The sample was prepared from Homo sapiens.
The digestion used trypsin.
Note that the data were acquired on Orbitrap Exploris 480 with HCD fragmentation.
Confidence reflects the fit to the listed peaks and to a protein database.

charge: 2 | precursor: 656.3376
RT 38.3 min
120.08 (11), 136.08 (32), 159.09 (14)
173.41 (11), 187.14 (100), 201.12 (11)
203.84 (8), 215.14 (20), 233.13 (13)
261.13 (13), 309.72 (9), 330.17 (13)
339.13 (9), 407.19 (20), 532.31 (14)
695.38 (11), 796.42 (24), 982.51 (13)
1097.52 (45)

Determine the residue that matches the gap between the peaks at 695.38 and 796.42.
The separation is 101.04, consistent with threonine (T) at residue mass 101.05.

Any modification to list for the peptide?
Negative.

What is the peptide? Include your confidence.
1) TIDWTYSQGIK | 0.90

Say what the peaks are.
136.08 is immonium Y | 159.09 is immonium W | 187.14 is a2 | 215.14 is b2 | 330.17 is b3 | 532.31 is y5 | 695.38 is y6 | 796.42 is y7 | 982.51 is y8 | 1097.52 is y9

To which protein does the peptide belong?
Carboxypeptidase A1 (CPA1, P15085), residues 364 to 374.

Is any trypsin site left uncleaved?
There are none.